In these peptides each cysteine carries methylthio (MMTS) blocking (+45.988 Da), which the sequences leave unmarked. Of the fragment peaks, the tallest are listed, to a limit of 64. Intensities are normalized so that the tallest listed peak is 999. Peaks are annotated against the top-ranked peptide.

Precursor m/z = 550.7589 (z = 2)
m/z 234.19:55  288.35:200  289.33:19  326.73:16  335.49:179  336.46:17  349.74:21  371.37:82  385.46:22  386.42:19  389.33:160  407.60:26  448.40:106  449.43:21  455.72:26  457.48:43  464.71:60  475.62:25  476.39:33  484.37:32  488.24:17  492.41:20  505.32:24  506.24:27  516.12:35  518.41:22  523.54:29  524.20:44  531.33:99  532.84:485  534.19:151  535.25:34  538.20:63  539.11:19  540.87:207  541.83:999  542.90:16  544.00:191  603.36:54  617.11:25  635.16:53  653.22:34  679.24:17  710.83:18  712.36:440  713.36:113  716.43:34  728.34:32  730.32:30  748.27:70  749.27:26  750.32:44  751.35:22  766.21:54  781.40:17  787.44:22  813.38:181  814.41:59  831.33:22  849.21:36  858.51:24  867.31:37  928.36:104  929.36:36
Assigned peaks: 234.19 [y(2)] | 335.49 [y(3)] | 448.40 [y(4)] | 712.36 [y(6)] | 813.38 [y(7)] | 928.36 [y(8)] | 288.35 [b(3)] | 389.33 [b(4)] | 653.22 [b(6)] | 867.31 [b(8)] | 531.33 [y(5)-H2O] | 371.37 [b(4)-H2O] | 534.19 [b(5)-H2O] | 748.27 [b(7)-H2O] | 541.83 [precursor-H2O++] | 449.43 [y(4) 13C] | 535.25 [b(5)-H2O 13C] | 713.36 [y(6) 13C] | 749.27 [b(7)-H2O 13C] | 814.41 [y(7) 13C] | 929.36 [y(8) 13C]
Assignment: DGDTYTLTSK
Conf.: secure, 99%
Modified residues: none | Chemical formula: C46H73N11O20 | Calculated mass: 1099.5033 Da | Precursor mass error: -0.1 ppm | Bonds covered: 6 of 9 | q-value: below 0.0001 | Source protein: Uncharacterized protein (BEMITA_LOCUS4709, A0A9P0EZE2) | Taxon: Bemisia tabaci | Residues the ladder does not order: D1-G2, Y5-T6, S9-K10

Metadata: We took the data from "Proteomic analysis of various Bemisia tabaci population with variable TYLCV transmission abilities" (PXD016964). The sample comes from Bemisia tabaci. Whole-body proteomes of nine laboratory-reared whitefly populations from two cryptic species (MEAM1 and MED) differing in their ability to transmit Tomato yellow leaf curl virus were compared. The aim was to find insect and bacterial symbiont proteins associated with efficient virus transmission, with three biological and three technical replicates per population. Experimental condition: material: whole adult insects; medium: cotton seedlings. Protease for the digest: trypsin. The measurements were made on LTQ Orbitrap Velos. MS2 resolution: low (0.5 m/z tolerance).